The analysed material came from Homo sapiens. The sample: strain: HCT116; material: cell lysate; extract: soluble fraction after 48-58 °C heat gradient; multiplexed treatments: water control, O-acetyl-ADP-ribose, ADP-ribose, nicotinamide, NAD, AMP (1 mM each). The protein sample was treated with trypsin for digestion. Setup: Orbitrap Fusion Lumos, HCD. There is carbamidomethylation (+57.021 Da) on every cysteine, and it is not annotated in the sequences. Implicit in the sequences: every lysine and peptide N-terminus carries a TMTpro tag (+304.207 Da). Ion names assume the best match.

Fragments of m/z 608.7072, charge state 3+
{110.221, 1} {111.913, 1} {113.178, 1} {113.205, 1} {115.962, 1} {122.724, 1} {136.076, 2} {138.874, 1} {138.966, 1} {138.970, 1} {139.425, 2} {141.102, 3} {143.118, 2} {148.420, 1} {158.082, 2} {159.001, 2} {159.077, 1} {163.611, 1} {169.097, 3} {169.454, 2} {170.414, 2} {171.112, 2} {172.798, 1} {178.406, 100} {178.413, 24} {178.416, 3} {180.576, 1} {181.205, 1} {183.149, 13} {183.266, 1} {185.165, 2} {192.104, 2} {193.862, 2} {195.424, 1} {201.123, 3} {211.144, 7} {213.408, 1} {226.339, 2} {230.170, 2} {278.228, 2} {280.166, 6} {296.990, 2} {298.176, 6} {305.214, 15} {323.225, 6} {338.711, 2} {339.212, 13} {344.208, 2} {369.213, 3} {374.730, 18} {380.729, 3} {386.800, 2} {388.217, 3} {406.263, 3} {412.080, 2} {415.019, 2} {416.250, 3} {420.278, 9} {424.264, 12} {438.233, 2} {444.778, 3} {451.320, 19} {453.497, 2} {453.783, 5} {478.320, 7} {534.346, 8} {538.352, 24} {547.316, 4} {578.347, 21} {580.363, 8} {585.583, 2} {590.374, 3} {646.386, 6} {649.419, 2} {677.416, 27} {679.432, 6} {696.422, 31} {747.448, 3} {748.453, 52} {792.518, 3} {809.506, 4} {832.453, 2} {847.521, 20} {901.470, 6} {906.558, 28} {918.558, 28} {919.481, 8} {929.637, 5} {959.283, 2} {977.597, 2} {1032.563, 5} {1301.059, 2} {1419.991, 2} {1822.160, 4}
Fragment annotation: 280.17 -> internal-PLS-H2O, 298.18 -> internal-PLS, 305.21 -> tag ion, 369.21 -> internal-APLS, 406.26 -> b1, 444.78 -> y6-H2O++, 451.32 -> y1, 453.78 -> y6++, 538.35 -> y2, 578.35 -> b3, 649.42 -> a4, 677.42 -> b4, 696.42 -> y4, 748.45 -> b5, 809.51 -> y5, 847.52 -> b6, 906.56 -> y6, 918.56 -> b7, 977.60 -> y7
Rank 1: TTAVAVAPLSASK (very strong, 99%)
Modifications: only the fixed ones
Chemical formula: C69[13C]14H144N16[15N]4O24
Monoisotopic mass: 1823.1013 Da
Matched intensity: 44%
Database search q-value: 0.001
Cleavage: one end was not made by the enzyme
Residues whose order the peaks leave open: T2-A3, S10-A11